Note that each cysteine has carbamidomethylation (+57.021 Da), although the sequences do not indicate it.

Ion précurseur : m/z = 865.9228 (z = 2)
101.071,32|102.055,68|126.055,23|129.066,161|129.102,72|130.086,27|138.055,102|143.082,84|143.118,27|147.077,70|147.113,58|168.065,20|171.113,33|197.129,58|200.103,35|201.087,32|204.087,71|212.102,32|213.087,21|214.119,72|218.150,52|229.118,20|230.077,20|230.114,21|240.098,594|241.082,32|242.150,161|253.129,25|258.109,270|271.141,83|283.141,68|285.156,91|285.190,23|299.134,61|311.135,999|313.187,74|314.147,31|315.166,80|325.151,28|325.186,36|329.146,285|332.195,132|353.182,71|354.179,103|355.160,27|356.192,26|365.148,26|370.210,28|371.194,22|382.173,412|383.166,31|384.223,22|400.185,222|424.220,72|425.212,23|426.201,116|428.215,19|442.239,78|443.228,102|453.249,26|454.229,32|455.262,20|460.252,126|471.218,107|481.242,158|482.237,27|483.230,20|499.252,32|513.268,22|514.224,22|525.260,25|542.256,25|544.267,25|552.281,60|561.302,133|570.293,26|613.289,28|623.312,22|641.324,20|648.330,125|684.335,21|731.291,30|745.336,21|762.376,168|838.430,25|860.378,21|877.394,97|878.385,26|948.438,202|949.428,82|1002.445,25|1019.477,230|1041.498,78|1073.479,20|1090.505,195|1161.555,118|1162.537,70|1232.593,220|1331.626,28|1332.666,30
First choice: EQAAVAAAAADNSTQNAK (prob. 0.99)
Modified residues: none
Monoisotopic mass: 1729.8231 Da
Precursor mass error: +4.6 ppm
Explained intensity: 75%
Cleavages seen: 16 of 17
Protein match: Protein phosphatase 2C homolog 2 (NCU04600, V5INS2)
Position in protein: 412-429
Measured neutral mass: 1729.831 Da
Identified fragments: [(101.071, "Q immonium"), (102.055, "a1"), (129.102, "y1-H2O"), (130.086, "y1-NH3"), (143.082, "int(AA)"), (143.118, "int(AV-CO)"), (147.113, "y1"), (171.113, "int(AV)"), (200.103, "int(QA)"), (214.119, "int(AAA)"), (218.150, "y2"), (230.077, "int(DN)"), (230.114, "a2"), (240.098, "b2-H2O"), (241.082, "b2-NH3"), (242.150, "int(AAV)"), (258.109, "b2"), (271.141, "int(QAA)"), (285.156, "int(AAAA)"), (311.135, "b3-H2O"), (313.187, "int(AAVA)"), (314.147, "int(QNA)"), (315.166, "y3-NH3"), (329.146, "b3"), (332.195, "y3"), (370.210, "int(QAAV)"), (382.173, "b4-H2O"), (400.185, "b4"), (442.239, "y4-H2O"), (443.228, "y4-NH3"), (460.252, "y4"), (481.242, "b5-H2O"), (499.252, "b5"), (544.267, "y5-NH3"), (552.281, "b6-H2O"), (561.302, "y5"), (570.293, "b6"), (623.312, "b7-H2O"), (641.324, "b7"), (648.330, "y6"), (745.336, "y7-NH3"), (762.376, "y7"), (860.378, "y8-NH3"), (877.394, "y8"), (948.438, "y9"), (1002.445, "y10-NH3"), (1019.477, "y10"), (1073.479, "y11-NH3"), (1090.505, "y11"), (1161.555, "y12"), (1232.593, "y13")]

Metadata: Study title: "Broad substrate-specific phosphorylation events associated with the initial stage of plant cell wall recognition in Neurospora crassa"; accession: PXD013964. The analysed material came from Neurospora crassa. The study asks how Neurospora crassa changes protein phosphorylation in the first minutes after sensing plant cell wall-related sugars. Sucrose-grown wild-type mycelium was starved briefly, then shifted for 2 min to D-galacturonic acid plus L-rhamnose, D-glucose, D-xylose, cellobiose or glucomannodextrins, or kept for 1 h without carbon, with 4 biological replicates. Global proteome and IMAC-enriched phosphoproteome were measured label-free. Experimental condition: strain: FGSC 2489; genotype: wild type; medium: Vogel's salts, pre-grown on 2% sucrose; treatment: D-galacturonic acid + L-rhamnose; dose: 1 mM each; time: 2 minute. Proteins were subjected to digestion with trypsin. Acquisition was done on Q Exactive.